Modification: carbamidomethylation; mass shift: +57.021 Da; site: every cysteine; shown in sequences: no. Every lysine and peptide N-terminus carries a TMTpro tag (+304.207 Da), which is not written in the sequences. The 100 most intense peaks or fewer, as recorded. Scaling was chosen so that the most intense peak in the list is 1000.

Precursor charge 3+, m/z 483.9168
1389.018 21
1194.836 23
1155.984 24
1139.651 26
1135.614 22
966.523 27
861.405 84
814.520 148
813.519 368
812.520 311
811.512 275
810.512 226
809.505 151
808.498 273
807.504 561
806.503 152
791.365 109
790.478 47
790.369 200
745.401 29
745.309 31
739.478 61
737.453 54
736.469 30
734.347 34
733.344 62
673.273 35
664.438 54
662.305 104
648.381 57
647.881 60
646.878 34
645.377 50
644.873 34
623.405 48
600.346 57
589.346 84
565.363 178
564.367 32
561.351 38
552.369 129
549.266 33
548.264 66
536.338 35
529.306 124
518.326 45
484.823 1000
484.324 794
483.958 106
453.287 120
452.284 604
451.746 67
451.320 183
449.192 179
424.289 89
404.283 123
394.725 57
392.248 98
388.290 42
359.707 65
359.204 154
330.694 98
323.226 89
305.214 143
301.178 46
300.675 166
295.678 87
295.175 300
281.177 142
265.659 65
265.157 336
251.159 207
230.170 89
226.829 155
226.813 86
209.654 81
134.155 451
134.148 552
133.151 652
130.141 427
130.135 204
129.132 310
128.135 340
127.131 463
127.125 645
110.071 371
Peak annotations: 449.19 (y4) | 548.26 (y5) | 662.31 (y6) | 733.34 (y7) | 790.37 (y8) | 861.41 (y9) | 452.28 (b1) | 589.35 (b2) | 295.18 (b2(2+)) | 330.69 (b3(2+)) | 359.20 (b4(2+)) | 394.73 (b5(2+)) | 451.75 (b6(2+)) | 424.29 (a1) | 561.35 (a2) | 110.07 (imm H) | 305.21 (tag ion) | 127.13 (reporter) | 127.13 (reporter) | 128.14 (reporter) | 129.13 (reporter) | 130.14 (reporter) | 130.14 (reporter) | 133.15 (reporter) | 134.15 (reporter) | 134.16 (reporter) | 295.68 (b2(2+) 13C) | 359.71 (b4(2+) 13C) | 453.29 (b1 13C) | 549.27 (y5 13C) | 734.35 (y7 13C) | 791.37 (y8 13C)
Best candidate: FHAGANVGCGR (near certain)
PTMs: only the fixed ones
Theoretical neutral mass: 1448.7268 Da
Mass error: +1.2 ppm
Cleavages seen: 7 of 10
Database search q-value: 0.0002
Observed mass: 1448.729 Da
Order taken from the database: G8-R11

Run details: The digestion used trypsin. MS/MS acquired on Orbitrap Fusion Lumos.